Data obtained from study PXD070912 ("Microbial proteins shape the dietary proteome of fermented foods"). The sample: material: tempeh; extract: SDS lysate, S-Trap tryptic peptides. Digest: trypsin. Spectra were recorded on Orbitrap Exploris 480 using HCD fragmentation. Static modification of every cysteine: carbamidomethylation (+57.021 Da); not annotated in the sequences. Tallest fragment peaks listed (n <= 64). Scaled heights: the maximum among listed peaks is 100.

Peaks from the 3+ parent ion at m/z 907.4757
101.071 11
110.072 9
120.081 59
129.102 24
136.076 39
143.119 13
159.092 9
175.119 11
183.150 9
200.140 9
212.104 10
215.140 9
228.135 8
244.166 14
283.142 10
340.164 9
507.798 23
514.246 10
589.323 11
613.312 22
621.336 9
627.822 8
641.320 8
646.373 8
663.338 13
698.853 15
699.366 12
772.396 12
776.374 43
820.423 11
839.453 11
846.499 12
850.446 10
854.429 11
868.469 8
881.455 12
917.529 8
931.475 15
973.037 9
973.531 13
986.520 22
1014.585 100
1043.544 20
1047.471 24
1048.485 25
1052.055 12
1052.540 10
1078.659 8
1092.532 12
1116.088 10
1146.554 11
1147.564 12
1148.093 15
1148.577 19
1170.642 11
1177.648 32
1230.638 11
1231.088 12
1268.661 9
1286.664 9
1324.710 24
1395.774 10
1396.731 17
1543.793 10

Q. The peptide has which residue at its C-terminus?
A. K, that is, lysine.

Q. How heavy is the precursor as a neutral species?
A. Neutral mass = 3 × (m/z − 1.00728) = 2719.405 Da.

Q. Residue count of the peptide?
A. It has 26 residues.

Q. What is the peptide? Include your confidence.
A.
1) VHNYVYPIGPGGAAFYPATVVVDSVK (confident, 99%)

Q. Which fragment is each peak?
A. 1014.59 (y10), 120.08 (imm(F)), 776.37 (b6), 136.08 (imm(Y)), 1177.65 (y11), 1324.71 (y12), 129.10 (y1-H2O), 507.80 (y10 2+), 986.52 (b8), 613.31 (b5), 1043.54 (b9), 1396.73 (b14), 698.85 (b14 2+), 973.53 (y20 2+ 13C), 663.34 (b13 2+), 846.50 (y8), 772.40 (b15 2+), 839.45 (y17 2+), 589.32 (y11 2+), 212.10 (int. GPG), 514.25 (b4), 1395.77 (y13), 283.14 (int. PGGA), 1543.79 (b15), 110.07 (imm(H)), 973.04 (y20 2+), 627.82 (b12 2+), 646.37 (y6), 917.53 (y9)